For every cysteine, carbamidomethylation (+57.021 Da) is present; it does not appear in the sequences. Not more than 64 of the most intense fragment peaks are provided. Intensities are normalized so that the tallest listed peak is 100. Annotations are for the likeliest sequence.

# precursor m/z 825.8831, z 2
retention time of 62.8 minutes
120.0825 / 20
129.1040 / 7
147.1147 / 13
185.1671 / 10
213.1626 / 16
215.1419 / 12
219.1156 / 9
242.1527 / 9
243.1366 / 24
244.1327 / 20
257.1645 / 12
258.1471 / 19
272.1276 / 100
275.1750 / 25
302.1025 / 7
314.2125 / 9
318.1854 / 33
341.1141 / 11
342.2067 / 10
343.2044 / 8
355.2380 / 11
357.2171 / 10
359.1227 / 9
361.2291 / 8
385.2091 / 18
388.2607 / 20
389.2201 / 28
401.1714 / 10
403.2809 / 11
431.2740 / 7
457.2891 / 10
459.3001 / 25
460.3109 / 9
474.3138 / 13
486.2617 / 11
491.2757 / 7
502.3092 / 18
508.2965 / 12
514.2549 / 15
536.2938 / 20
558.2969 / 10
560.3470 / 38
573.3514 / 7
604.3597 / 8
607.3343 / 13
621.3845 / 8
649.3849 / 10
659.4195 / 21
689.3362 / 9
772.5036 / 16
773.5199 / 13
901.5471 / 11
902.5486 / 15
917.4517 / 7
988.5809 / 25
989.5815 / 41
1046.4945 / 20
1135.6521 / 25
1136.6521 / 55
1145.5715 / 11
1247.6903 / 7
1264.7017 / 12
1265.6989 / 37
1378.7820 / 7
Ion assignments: {"147.1147": "y1", "244.1327": "y2", "343.2044": "y3", "558.2969": "y5", "689.3362": "y6", "917.4517": "y8", "1046.4945": "y9", "1145.5715": "y10", "359.1227": "b3", "129.1040": "y1-H2O", "341.1141": "b3-H2O", "120.0825": "imm. F"}
Candidate: EDNFVEEVMSQVN[Ammonia-loss]K
P(correct): 0.40
Also possible: none close

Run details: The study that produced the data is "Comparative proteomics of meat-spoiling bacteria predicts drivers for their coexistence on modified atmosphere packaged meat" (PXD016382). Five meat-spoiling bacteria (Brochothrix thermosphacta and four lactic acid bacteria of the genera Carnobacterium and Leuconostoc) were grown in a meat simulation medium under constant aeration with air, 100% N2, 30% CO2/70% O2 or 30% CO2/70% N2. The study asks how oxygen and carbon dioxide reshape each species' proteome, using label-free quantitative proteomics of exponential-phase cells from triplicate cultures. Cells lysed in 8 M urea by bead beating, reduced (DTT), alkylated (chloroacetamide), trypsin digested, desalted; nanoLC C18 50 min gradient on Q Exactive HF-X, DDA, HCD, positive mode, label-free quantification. Conditions of this sample: material: bacterial cells; medium: meat simulation medium; time: exponential growth phase. Digested with trypsin. Measured on Q Exactive HF-X (HCD).